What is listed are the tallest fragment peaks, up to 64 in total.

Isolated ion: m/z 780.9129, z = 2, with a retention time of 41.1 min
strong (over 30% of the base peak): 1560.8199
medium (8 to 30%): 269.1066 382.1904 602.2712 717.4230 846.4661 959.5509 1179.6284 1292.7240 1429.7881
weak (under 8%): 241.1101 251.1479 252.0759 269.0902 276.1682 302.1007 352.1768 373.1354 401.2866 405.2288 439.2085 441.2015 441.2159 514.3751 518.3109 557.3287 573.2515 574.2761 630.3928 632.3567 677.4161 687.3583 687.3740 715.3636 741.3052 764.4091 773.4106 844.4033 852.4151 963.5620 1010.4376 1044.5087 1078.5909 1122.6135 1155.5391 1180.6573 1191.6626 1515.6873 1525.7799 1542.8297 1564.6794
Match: MHLGYIESLLQTR - almost certain
Formula: C69H113N19O20S
Calculated mass: 1559.8130 Da
Precursor mass error: -1.1 ppm
Share of listed intensity explained: 81%
Cleavages seen: 10 of 12
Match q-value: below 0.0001
From protein: FtsZ-localized protein A (fzlA, A0A0H3CDY2)
Location: 145-157
Precursor neutral mass: 1559.811 Da
Residues whose order the peaks leave open: L10-Q11, T12-R13
Interpreted peaks: 241.1101 a(2) | 251.1479 int(HL) | 269.1066 b(2) | 276.1682 y(2) | 382.1904 b(3) | 439.2085 b(4) | 574.2761 a(5) | 602.2712 b(5) | 630.3928 y(5) | 715.3636 b(6) | 717.4230 y(6) | 844.4033 b(7) | 846.4661 y(7) | 959.5509 y(8) | 1044.5087 b(9) | 1122.6135 y(9) | 1179.6284 y(10) | 1292.7240 y(11) | 1429.7881 y(12) | 1560.8199 parent

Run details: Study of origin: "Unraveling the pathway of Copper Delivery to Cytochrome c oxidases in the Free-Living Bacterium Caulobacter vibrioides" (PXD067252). The sample originates from Caulobacter vibrioides NA1000. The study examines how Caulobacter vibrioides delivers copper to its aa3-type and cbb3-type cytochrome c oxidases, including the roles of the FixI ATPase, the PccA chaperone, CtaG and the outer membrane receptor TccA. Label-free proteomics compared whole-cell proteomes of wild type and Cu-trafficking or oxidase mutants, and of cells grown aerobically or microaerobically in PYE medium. Sample conditions: strain: NA1000; material: whole cells. Peptides were generated by digestion with trypsin. Instrument: timsTOF Pro.